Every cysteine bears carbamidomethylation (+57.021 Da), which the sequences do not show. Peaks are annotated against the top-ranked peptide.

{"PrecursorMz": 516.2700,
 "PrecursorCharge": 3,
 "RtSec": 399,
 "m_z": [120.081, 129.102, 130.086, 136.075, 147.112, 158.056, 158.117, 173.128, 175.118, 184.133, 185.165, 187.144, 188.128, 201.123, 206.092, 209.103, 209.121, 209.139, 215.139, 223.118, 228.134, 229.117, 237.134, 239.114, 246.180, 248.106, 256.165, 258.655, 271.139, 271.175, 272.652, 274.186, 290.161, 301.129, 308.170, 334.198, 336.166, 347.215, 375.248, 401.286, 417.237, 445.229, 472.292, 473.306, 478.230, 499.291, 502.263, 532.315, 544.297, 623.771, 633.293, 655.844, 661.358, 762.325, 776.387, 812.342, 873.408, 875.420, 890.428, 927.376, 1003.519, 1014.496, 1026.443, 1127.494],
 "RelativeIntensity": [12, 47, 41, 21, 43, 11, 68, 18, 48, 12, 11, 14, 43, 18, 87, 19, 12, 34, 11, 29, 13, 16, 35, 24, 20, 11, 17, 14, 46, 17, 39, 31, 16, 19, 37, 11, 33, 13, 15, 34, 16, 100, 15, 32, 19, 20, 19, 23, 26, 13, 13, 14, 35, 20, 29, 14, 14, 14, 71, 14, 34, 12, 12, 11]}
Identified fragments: {"y1-H2O": 129.102, "y1-NH3": 130.086, "y1": 147.112, "a2": 209.139, "b4^2": 223.118, "b2": 237.134, "b5^2": 272.652, "b3-H2O": 290.161, "b3": 308.170, "a4": 417.237, "b4": 445.229, "y8^2": 502.263, "y4": 532.315, "b5": 544.297, "y11^2": 655.844, "y5": 661.358, "y6": 776.387, "y7-NH3": 873.408, "y7": 890.428, "y8": 1003.519}
Proposed peptide: HVAHVLNDETQRK [confident, 99%]
Formula: C65H107N23O21 | Theoretical neutral mass: 1545.8012 Da | Mass error: -8.4 ppm | Intensity explained: 43% | Bond coverage: 9 of 12 | Source protein: Pre-mRNA-splicing factor 18 (PRPF18, Q99633) | Position in protein: 301-313 | Organism: Homo sapiens | Residues the ladder does not order: H1-V2, T10-R12

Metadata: organism=Homo sapiens. The sample was digested using trypsin. Fragmentation type: HCD.